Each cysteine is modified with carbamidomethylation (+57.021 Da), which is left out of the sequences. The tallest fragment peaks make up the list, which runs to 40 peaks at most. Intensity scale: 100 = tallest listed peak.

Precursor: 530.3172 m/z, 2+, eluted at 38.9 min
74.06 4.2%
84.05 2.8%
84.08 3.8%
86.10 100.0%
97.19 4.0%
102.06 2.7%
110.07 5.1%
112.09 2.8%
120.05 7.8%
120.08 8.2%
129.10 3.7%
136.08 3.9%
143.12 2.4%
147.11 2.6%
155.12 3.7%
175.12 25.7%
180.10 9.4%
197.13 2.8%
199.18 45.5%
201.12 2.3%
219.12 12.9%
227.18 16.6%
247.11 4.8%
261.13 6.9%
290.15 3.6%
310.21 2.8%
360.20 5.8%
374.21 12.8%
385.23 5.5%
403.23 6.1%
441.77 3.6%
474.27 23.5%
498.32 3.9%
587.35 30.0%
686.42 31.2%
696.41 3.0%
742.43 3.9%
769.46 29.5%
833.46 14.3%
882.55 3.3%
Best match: LLM[Oxidation]VLALDR - 99%
Modified residues: oxidation on M3
Elemental formula: C47H86N12O13S
Calculated mass: 1058.6158 Da
Explained intensity: 82%
Order taken from the database: none
Annotation:
ion	m/z
immonium L/I	86.10
immonium R-NH3	112.09
y1	175.12
a2	199.18
internal-M[Oxidation]V-CO	219.12
b2	227.18
internal-M[Oxidation]V	247.11
internal-LM[Oxidation]	261.13
y2	290.15
b3-CH4SO	310.21
internal-LM[Oxidation]V	360.20
b3	374.21
y3	403.23
y4	474.27
parent-CH4SO^2	498.32
y5	587.35
y6	686.42
y7-CH4SO	769.46
y7	833.46
y8-CH4SO	882.55

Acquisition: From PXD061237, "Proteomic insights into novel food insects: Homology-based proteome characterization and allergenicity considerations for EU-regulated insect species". Experimental condition: material: dried whole insect powder. Enzyme used for proteolysis: trypsin. The data come from Q Exactive HF.